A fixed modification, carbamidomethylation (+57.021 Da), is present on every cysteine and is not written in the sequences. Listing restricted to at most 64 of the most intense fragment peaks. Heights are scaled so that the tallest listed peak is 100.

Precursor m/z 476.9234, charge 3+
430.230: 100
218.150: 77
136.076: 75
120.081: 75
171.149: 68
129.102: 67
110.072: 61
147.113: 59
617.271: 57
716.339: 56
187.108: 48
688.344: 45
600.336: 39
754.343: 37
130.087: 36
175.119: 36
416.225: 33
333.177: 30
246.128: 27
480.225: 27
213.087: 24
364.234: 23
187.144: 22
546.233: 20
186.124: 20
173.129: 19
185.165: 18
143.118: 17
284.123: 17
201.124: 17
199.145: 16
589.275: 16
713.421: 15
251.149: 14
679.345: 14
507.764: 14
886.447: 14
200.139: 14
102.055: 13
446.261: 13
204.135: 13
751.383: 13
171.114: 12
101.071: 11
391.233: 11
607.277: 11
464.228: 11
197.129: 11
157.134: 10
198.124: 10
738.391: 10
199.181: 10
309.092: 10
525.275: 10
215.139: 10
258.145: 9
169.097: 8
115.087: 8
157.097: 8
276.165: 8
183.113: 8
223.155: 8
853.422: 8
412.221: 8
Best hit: unidentified
Precursor neutral mass: 1427.748 Da

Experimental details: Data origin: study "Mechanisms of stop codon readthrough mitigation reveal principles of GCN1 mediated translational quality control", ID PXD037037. Species in the dataset: Caenorhabditis elegans and Homo sapiens. Digestion: trypsin. The spectra come from Q Exactive HF, and fragmentation was by HCD.